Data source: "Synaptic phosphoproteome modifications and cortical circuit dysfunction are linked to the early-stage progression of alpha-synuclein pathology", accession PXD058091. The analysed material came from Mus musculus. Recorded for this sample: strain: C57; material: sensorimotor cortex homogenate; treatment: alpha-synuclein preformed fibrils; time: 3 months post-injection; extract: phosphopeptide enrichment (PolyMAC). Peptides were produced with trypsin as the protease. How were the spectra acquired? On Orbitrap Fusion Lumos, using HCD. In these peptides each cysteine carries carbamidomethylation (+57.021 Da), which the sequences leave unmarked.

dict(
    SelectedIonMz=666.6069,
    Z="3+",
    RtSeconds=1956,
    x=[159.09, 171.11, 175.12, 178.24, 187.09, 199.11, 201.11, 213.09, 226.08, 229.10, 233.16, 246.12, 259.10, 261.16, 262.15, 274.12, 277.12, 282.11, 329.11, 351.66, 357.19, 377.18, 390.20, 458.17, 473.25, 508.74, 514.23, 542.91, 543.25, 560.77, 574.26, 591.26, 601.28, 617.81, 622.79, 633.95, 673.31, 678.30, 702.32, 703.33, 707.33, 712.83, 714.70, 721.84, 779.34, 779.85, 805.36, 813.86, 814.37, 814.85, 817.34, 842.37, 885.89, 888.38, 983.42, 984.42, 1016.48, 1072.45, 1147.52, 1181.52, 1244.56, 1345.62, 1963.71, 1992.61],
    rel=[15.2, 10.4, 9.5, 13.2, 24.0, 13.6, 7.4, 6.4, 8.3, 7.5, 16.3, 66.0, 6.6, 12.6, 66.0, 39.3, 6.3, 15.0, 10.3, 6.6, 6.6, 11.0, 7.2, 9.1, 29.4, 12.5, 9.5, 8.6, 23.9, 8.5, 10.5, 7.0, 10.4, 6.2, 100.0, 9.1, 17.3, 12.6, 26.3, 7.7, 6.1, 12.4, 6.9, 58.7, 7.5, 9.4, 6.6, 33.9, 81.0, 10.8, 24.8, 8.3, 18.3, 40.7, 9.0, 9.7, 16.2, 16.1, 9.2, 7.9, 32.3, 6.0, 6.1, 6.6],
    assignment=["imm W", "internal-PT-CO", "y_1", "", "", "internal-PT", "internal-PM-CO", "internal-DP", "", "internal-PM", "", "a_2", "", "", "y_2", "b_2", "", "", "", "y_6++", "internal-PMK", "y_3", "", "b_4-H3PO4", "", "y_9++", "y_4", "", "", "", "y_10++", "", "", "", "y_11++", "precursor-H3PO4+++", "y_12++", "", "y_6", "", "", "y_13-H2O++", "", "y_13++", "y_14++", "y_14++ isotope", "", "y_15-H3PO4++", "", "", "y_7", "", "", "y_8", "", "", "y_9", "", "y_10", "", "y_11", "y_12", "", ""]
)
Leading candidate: SWS[+79.9663]DPTPMKADTSHDSR
Confidence in the match: firm, 99%
Molecular formula: C79H121N24O33PS | Calculated mass: 1996.7986 Da | Error: +0.1 ppm | Intensity explained: 62% | Backbone bonds with an ion: 14 of 16 | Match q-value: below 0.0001 | Source protein: NMDA receptor synaptonuclear signaling and neuronal migration factor (Nsmf, Q99NF2) | Location: 292-308 | Order not shown by the fragments: S1-W2, T12-S13